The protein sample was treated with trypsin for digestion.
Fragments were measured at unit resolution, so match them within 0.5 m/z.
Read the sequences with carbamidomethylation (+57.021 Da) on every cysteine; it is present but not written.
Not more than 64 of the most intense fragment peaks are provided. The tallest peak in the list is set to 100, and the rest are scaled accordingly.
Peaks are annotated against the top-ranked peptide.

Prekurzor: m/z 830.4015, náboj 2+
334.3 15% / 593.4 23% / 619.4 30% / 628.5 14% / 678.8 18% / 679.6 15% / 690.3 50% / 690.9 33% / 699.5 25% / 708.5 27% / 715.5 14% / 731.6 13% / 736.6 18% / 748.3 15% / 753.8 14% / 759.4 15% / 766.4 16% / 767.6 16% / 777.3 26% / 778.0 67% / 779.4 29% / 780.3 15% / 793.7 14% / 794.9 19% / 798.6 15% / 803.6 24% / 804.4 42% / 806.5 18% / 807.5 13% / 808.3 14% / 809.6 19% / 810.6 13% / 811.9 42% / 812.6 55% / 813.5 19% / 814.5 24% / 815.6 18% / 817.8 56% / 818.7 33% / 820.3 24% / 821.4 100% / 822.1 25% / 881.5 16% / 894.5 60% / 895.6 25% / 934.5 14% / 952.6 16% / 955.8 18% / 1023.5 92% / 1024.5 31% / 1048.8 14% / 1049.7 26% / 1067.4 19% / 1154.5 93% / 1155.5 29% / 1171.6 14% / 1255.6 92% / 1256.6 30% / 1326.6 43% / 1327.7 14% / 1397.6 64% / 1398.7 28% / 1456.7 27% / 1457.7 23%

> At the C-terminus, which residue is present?
Lysine, symbol K.

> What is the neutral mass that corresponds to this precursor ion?
Evaluating 2 × (m/z − 1.00728) gives 1658.788 Da.

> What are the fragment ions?
b_3 = 334.3, y_5 = 593.4, b_6-H2O or y_11-H2O(2+) = 619.4, y_11(2+) = 628.5, y_13(2+) = 699.5, y_6 = 708.5, b_7-H2O = 748.3, b_7 = 766.4, y_7 = 779.4, y_7 iso1 = 780.3, precursor-H2O(2+) = 821.4, b_8 = 881.5, y_8 = 894.5, y_8 iso1 = 895.6, y_9 = 1023.5, y_9 iso1 = 1024.5, b_10 = 1067.4, y_10 = 1154.5, y_10 iso1 = 1155.5, y_11 = 1255.6, y_11 iso1 = 1256.6, y_12 = 1326.6, y_12 iso1 = 1327.7, y_13 = 1397.6, y_13 iso1 = 1398.7, b_13 = 1456.7, b_13 iso1 = 1457.7

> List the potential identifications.
YVAATMEDADYLLGK (almost certain)

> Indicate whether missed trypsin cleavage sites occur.
It has none.

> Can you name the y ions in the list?
y5, y6, y7, y8, y9, y10, y11, y12 and y13.

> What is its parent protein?
EF-hand domain-containing protein (A0A8W8JXS6), residues 857 to 871.

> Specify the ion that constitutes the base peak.
For m/z 821.4, the assignment is precursor-H2O(2+): the whole peptide after loss of water.